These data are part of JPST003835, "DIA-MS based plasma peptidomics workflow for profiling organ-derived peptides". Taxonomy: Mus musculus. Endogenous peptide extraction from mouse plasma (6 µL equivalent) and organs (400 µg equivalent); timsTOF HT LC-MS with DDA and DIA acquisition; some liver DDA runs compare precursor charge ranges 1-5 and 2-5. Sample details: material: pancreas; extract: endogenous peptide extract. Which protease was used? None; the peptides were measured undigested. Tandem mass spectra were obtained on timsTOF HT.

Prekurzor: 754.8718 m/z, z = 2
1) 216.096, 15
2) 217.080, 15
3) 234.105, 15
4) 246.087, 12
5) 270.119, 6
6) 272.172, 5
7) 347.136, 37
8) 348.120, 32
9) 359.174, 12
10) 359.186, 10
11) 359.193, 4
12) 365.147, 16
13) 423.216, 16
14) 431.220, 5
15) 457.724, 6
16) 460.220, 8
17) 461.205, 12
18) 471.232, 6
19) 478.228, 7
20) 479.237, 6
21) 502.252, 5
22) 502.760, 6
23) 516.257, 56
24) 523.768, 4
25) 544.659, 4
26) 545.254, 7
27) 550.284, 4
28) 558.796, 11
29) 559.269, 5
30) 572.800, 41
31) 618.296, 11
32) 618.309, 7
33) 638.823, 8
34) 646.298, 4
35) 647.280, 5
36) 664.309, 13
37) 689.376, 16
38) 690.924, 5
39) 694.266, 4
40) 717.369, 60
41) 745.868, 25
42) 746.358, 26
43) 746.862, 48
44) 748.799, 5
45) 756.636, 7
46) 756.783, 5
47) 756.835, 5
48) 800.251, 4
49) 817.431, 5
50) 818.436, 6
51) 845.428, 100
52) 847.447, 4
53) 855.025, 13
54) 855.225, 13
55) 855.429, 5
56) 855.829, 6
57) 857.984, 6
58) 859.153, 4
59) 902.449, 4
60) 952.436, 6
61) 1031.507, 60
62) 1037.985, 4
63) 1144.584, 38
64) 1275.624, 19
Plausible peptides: {"RAQDFVQWLMNT": 0.99}
Modifications: none; Explained intensity: 72%; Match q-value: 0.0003; Protein: Pro-glucagon (Gcg, P55095); Position in protein: 70-81
Peak assignments:
y2 +NT 234.105
y3 +M 365.147
y4 +L 478.228
y5 +W 664.309
b4 471.232
b5 +F 618.296
b6 +V 717.369
b6^2+ 359.186
b7 +Q 845.428
b7^2+ 423.216
b8 +W 1031.507
b8^2+ 516.257
b9 +L 1144.584
b9^2+ 572.800
b10 +M 1275.624
y2-18 216.096
y2-17 217.080
y3-18 347.136
y3-17 348.120
y4-18 460.220
y4-17 461.205
y5-18 646.298
y5-17 647.280
a7 817.431
precursor-18^2+ 745.868
precursor-17^2+ 746.358
LMN internal 359.174
WLMN internal 545.254
QWLM internal 559.269